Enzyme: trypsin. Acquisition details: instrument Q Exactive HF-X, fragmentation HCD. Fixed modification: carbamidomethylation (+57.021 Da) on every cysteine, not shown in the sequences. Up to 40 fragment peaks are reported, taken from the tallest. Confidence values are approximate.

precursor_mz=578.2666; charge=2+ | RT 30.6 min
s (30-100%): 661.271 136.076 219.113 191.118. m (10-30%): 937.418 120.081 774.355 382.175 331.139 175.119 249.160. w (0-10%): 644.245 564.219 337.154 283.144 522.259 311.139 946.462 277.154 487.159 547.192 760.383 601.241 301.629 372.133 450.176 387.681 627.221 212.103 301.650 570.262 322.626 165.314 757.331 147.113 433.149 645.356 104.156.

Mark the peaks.
y1 = 175.119 | y3 = 450.176 | y4 = 564.219 | y5 = 661.271 | y5^2 = 331.139 | y6 = 774.355 | y6^2 = 387.681 | y7 = 937.418 | b2 = 219.113 | b3 = 382.175 | y3-NH3 = 433.149 | y4-NH3 = 547.192 | y5-NH3 = 644.245 | y5-NH3^2 = 322.626 | y6-NH3 = 757.331 | a2 = 191.118 | PN internal = 212.103 | YL-CO internal = 249.160 | YL internal = 277.154 | FY-CO internal = 283.144 | FY internal = 311.139 | PNC internal = 372.133 | PNCD internal = 487.159 | immonium F = 120.081 | immonium Y = 136.076

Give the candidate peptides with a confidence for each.
AFYLPNCDR [secure]

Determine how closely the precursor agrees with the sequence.
Expected m/z 578.2662; deviation +0.7 ppm.

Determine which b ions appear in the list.
b2 and b3.